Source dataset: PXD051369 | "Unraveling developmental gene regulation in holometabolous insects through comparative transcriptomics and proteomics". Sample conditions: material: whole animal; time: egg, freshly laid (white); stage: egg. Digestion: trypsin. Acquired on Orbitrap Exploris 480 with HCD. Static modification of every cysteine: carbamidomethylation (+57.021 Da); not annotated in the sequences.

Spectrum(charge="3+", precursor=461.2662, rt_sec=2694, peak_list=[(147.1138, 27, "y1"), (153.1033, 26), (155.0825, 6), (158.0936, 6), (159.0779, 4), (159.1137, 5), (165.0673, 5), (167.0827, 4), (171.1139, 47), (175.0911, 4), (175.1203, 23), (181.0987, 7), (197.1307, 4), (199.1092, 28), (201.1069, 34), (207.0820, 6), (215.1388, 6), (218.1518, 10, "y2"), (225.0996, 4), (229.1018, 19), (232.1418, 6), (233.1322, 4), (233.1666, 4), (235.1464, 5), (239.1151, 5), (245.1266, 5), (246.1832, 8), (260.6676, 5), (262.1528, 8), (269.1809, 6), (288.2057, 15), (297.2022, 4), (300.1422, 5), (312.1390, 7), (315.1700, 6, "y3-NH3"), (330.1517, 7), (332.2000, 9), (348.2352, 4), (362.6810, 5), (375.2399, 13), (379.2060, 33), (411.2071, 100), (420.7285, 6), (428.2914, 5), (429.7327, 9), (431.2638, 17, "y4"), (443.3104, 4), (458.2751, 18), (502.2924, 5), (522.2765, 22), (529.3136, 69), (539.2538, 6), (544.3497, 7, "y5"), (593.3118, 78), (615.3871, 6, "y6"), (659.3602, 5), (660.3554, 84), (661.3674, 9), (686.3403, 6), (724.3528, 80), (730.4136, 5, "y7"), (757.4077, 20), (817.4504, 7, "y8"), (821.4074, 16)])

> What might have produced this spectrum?
KIHSVSDALVNAK (99%)
Likely co-fragmented peptide: TPMAM(ox)LSR (2+, m/z 461.73): y1 175.12, b2 199.11, y2 262.15, b3 330.15, y3 375.24, y4 522.28, y5 593.31, y6 724.35, y7 821.41